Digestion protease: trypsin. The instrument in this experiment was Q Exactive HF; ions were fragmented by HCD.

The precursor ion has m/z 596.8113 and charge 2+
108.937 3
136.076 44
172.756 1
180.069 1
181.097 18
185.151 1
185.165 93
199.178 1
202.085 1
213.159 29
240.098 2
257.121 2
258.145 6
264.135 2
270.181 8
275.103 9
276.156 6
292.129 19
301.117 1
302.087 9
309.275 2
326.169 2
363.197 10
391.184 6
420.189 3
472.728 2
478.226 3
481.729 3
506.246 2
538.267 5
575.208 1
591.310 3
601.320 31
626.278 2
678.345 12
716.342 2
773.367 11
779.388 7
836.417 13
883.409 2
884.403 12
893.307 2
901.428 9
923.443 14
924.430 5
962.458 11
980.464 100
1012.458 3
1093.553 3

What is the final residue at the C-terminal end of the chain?
Arginine (R).

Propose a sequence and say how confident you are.
VIGSGTSLDTSR [very strong]

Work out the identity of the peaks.
185.17 a2 | 213.16 b2 | 258.15 internal-IGS | 270.18 b3 | 363.20 y3 | 478.23 y4 | 481.73 y10-H2O^2 | 538.27 y11-H2O^2 | 591.31 y5 | 678.35 y6 | 779.39 y7 | 836.42 y8 | 923.44 y9 | 962.46 y10-H2O | 980.46 y10 | 1093.55 y11
Looks chimeric with: YQQGDPLDEK (2+, m/z 596.78): 276.16 y2 | 292.13 b2 | 391.18 y3 | 420.19 b3 | 601.32 y5 | 716.34 y6 | 773.37 y7 | 901.43 y8